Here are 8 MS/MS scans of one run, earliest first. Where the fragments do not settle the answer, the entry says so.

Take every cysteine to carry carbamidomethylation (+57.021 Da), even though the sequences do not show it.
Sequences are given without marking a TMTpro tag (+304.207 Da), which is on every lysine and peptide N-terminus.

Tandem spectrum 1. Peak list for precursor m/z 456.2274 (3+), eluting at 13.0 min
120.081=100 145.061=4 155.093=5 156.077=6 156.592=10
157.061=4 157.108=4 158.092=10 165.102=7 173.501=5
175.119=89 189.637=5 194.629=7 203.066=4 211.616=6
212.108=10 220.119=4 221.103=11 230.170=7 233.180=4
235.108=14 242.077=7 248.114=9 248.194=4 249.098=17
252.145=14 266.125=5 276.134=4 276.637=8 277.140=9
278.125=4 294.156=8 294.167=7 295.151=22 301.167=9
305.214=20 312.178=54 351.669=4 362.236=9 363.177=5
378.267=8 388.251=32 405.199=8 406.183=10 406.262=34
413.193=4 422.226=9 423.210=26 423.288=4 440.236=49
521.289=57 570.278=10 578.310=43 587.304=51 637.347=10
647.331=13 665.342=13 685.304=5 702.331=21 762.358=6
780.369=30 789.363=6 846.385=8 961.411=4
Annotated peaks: nothing assigned
Leading candidate: unidentified
Observed mass: 1365.660 Da

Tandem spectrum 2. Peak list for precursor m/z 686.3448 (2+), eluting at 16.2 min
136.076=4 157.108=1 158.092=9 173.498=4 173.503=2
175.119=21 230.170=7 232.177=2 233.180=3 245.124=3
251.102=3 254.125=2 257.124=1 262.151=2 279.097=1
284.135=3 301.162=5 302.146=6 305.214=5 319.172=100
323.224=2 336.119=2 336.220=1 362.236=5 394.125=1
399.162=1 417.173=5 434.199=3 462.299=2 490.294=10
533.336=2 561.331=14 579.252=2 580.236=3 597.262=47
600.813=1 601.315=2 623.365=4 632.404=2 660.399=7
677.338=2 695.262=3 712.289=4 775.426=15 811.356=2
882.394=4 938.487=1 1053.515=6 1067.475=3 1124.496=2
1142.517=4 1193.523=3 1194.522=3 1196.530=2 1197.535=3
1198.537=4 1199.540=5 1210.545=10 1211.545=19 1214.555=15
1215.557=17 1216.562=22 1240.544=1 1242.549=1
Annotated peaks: 136.076 (imm. Y), 157.108 (y1-H2O), 158.092 (y1-NH3), 175.119 (y1), 245.124 (y2-NH3), 251.102 (internal DY-CO), 262.151 (y2), 279.097 (internal DY), 301.162 (y3-H2O), 302.146 (y3-NH3), 305.214 (intact tag), 319.172 (y3), 336.119 (internal YDG), 362.236 (b1), 394.125 (internal DYD), 417.173 (y4-NH3), 434.199 (y4), 462.299 (a2), 490.294 (b2), 533.336 (a3), 561.331 (b3), 579.252 (y5-H2O), 580.236 (y5-NH3), 597.262 (y5), 632.404 (a4), 660.399 (b4), 677.338 (parent-H2O²⁺), 695.262 (y6-NH3), 712.289 (y6), 775.426 (b5), 811.356 (y7), 882.394 (y8), 938.487 (b6), 1053.515 (b7)
Leading candidate: GQAVDYDGSR
Chance of being right: 99%
PTMs: only the fixed ones | Molecular formula: C51[13C]7H91N15[15N]2O21 | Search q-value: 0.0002 | Observed mass: 1370.675 Da

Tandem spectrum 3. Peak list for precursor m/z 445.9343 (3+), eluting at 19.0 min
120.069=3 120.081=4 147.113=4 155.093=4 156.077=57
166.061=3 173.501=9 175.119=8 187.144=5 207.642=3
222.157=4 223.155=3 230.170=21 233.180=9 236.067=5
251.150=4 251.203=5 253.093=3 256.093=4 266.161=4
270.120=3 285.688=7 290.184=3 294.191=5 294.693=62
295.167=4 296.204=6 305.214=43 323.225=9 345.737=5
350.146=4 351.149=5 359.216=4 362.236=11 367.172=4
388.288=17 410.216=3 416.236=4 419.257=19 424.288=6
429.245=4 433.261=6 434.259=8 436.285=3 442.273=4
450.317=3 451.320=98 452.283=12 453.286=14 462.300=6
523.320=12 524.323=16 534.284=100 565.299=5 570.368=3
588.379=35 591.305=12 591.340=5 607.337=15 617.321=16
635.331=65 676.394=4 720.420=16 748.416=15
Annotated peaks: 223.155 (internal LH-CO), 251.150 (internal LH), 294.693 (y2²⁺), 305.214 (intact tag), 362.236 (b1), 419.257 (b2), 451.320 (y1), 534.284 (b3), 570.368 (y2-H2O), 588.379 (y2), 607.337 (a4), 617.321 (b4-H2O), 635.331 (b4), 720.420 (a5), 748.416 (b5)
Leading candidate: GGDTLHK
Chance of being right: 90%
PTMs: only the fixed ones | Molecular formula: C46[13C]14H100N12[15N]4O17 | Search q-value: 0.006 | Observed mass: 1334.781 Da

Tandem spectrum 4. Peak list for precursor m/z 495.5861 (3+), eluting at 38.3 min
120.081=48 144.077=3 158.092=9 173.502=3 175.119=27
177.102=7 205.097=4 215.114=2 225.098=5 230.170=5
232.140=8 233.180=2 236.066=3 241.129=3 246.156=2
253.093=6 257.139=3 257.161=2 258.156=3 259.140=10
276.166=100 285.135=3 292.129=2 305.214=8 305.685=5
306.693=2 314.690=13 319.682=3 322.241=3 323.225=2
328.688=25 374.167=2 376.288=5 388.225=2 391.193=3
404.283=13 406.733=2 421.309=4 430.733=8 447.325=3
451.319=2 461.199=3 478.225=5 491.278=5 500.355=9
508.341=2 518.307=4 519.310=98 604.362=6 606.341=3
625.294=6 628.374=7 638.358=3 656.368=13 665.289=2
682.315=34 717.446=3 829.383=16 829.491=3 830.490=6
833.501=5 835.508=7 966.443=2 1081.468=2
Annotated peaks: 120.081 (imm. F), 158.092 (y1-NH3), 175.119 (y1), 177.102 (internal FG-CO), 205.097 (internal FG), 225.098 (internal DH-CO), 253.093 (internal DH), 257.139 (internal HF-CO), 258.156 (y2-H2O), 259.140 (y2-NH3), 276.166 (y2), 285.135 (internal HF), 292.129 (internal GFS), 305.214 (intact tag), 319.682 (b3-H2O²⁺), 328.688 (b3²⁺), 374.167 (y3-NH3), 376.288 (a1), 391.193 (y3), 404.283 (b1), 430.733 (b5²⁺), 461.199 (y4-NH3), 478.225 (y4), 519.310 (b2), 625.294 (y5), 628.374 (a3), 638.358 (b3-H2O), 656.368 (b3), 665.289 (y6-NH3), 682.315 (y6), 829.383 (y7), 966.443 (y8), 1081.468 (y9)
Leading candidate: VDHFGFSDTR
Chance of being right: 99%
PTMs: only the fixed ones | Molecular formula: C60[13C]7H98N16[15N]2O20 | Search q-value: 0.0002 | Observed mass: 1483.736 Da

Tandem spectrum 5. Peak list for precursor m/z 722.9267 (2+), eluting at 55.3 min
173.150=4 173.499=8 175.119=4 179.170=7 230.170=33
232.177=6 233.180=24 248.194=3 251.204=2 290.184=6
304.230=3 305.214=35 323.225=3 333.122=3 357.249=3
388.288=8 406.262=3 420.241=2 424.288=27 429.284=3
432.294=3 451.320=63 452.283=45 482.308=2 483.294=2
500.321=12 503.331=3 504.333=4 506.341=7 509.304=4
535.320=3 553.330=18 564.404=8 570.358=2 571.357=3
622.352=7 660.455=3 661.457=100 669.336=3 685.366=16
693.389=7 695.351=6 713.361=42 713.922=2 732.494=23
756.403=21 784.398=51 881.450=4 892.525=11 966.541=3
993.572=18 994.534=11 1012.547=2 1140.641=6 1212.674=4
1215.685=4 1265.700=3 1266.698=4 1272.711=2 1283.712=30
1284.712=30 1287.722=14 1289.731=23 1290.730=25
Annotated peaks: 305.214 (intact tag), 333.122 (internal TCA), 424.288 (a1), 451.320 (y1), 452.283 (b1), 535.320 (b2-H2O), 553.330 (b2), 564.404 (y2), 661.457 (y3), 685.366 (a3), 695.351 (b3-H2O), 713.361 (b3), 713.922 (parent-H2O²⁺), 732.494 (y4), 756.403 (a4), 784.398 (b4), 881.450 (b5), 892.525 (y5), 966.541 (a6), 993.572 (y6), 994.534 (b6)
Leading candidate: FTCAPLK
Chance of being right: 99%
PTMs: only the fixed ones | Molecular formula: C54[13C]14H111N11[15N]4O16S | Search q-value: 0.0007 | Observed mass: 1443.839 Da

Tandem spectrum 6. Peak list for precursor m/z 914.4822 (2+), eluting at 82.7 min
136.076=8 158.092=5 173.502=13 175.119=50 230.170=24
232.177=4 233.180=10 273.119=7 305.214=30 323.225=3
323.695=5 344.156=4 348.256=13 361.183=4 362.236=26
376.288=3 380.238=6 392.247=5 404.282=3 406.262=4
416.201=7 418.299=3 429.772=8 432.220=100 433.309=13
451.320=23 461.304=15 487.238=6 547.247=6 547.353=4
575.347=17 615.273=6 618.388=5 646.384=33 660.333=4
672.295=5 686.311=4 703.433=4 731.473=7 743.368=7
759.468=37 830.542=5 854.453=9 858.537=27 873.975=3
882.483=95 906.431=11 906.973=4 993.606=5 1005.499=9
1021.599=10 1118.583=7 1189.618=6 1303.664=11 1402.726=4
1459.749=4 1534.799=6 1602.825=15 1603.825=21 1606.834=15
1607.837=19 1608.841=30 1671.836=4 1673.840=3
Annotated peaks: 136.076 (imm. Y), 158.092 (y1-NH3), 175.119 (y1), 273.119 (y2-NH3), 305.214 (intact tag), 344.156 (y3-NH3), 361.183 (y3), 362.236 (b1), 432.220 (y4), 433.309 (a2), 461.304 (b2), 547.247 (y5), 547.353 (a3), 575.347 (b3), 618.388 (a4), 646.384 (b4), 660.333 (y6), 731.473 (a5), 743.368 (y7-CH4SO), 759.468 (b5), 830.542 (a6), 858.537 (b6), 882.483 (parent-CH4SO²⁺), 906.431 (y8-CH4SO), 993.606 (a7), 1005.499 (y9-CH4SO), 1021.599 (b7), 1118.583 (y10-CH4SO), 1189.618 (y11-CH4SO), 1303.664 (y12-CH4SO), 1402.726 (y13-CH4SO)
Leading candidate: GVNAIVYM(+15.99)IDAADR
Chance of being right: 99%
PTMs: oxidation on M8 | Molecular formula: C73[13C]7H131N19[15N]2O25S | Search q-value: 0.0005 | Observed mass: 1826.950 Da

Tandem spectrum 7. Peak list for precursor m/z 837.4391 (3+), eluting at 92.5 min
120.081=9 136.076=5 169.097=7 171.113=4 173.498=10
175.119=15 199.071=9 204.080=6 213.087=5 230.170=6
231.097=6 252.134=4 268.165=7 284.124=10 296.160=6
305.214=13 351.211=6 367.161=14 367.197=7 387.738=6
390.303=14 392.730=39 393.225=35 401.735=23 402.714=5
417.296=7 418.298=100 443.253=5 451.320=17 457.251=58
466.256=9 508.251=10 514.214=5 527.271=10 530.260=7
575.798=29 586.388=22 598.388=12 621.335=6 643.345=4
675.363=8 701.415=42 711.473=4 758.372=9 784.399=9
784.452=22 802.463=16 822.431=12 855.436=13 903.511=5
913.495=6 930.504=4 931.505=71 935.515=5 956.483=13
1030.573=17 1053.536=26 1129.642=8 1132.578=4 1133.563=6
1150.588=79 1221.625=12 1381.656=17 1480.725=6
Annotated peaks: 120.081 (imm. F), 136.076 (imm. Y), 169.097 (internal PA), 175.119 (y1), 213.087 (internal TE-H2O), 231.097 (internal TE), 284.124 (internal PAD), 296.160 (internal PPT), 305.214 (intact tag), 367.197 (internal APPT), 390.303 (a1), 393.225 (y3), 418.298 (b1), 508.251 (y4), 514.214 (internal PADTE), 527.271 (y9²⁺), 530.260 (internal PPTAY), 575.798 (y10²⁺), 586.388 (b3), 621.335 (y5), 643.345 (internal PPTAYI), 701.415 (b4), 784.399 (y6), 784.452 (b5-H2O), 802.463 (b5), 855.436 (y7), 903.511 (a6), 913.495 (b6-H2O), 931.505 (b6), 956.483 (y8), 1030.573 (b7), 1053.536 (y9), 1129.642 (b8), 1132.578 (y10-H2O), 1133.563 (y10-NH3), 1150.588 (y10), 1221.625 (y11), 1381.656 (y12), 1480.725 (y13)
Leading candidate: LPADTEVVCAPPTAYIDFAR
Chance of being right: 99%
PTMs: only the fixed ones | Molecular formula: C107[13C]7H177N25[15N]2O34S | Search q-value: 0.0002 | Observed mass: 2509.295 Da

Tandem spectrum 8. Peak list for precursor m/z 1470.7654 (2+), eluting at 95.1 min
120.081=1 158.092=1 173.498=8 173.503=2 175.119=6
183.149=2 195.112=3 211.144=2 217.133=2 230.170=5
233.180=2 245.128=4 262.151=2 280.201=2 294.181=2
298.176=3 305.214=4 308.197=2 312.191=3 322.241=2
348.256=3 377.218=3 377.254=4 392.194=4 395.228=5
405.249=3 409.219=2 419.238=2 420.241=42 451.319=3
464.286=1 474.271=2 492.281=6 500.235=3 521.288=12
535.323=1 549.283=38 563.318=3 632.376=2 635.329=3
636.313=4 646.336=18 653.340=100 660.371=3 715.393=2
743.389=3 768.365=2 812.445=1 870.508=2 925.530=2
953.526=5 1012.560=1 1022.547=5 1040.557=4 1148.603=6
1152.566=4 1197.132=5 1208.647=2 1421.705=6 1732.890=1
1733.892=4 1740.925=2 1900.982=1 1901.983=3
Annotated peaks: 120.081 (imm. F), 158.092 (y1-NH3), 175.119 (y1), 183.149 (internal PL-CO), 195.112 (internal PP), 211.144 (internal PL), 217.133 (internal PF-CO), 245.128 (internal PF), 262.151 (y2), 294.181 (internal PLT-H2O), 298.176 (internal PLS), 305.214 (intact tag), 308.197 (internal PPL), 312.191 (internal PLT), 392.194 (y3-NH3), 395.228 (internal PPLS), 405.249 (internal PPPL), 409.219 (y3), 420.241 (b1), 492.281 (internal PPPLS), 500.235 (internal PSSLD), 521.288 (a2), 549.283 (b2), 563.318 (internal PPLSPA), 635.329 (y5-H2O), 636.313 (y5-NH3), 646.336 (b3), 653.340 (y5), 715.393 (a4), 743.389 (b4), 768.365 (y6), 925.530 (a6), 953.526 (b6), 1012.560 (a7), 1022.547 (b7-H2O), 1040.557 (b7), 1152.566 (y10), 1208.647 (b9), 1421.705 (y13), 1732.890 (y16), 1900.982 (y18)
Leading candidate: DEPPPLSPAPLTPATPSSLDPFFSR
Chance of being right: 99%
PTMs: only the fixed ones | Molecular formula: C129[13C]7H207N29[15N]2O41 | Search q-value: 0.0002 | Observed mass: 2939.516 Da

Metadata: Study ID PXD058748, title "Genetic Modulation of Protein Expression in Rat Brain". Organism: Rattus norvegicus. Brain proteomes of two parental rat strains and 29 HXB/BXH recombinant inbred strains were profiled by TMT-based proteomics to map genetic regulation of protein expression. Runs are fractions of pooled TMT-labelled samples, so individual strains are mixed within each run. Proteins were subjected to digestion with trypsin. Instrument: Orbitrap Fusion, HCD.